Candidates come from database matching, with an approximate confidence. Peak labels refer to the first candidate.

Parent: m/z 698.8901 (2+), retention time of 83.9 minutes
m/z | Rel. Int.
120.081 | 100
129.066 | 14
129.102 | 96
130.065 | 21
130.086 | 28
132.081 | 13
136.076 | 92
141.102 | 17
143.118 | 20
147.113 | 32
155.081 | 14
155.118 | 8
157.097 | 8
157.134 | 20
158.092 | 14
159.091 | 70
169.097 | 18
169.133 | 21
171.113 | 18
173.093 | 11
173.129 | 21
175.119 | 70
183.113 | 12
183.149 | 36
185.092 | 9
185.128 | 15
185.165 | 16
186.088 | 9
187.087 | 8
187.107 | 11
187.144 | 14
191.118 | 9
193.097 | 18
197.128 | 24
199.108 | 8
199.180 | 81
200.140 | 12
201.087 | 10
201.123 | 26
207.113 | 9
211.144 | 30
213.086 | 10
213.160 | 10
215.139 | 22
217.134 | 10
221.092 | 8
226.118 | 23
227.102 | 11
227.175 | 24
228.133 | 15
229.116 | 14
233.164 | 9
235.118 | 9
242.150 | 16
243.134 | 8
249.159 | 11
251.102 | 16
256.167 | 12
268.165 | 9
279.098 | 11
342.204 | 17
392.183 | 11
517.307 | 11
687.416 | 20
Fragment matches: 120.081: F immonium; 129.102: y1-H2O; 130.086: y1-NH3; 136.076: Y immonium; 147.113: y1; 199.180: a2; 227.175: b2; 342.204: b3; 392.183: int(IDY)
Candidate peptides:
* LIDYIIDEFKK (80%)
Measured neutral mass: 1395.766 Da

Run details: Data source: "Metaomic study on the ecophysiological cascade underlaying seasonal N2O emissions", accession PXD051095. Experimental condition: organism: wastewater treatment plant microbial community; extract: total protein, tryptic peptides. The digesting enzyme was trypsin. Precursors were fragmented using HCD; instrument: Q Exactive Plus.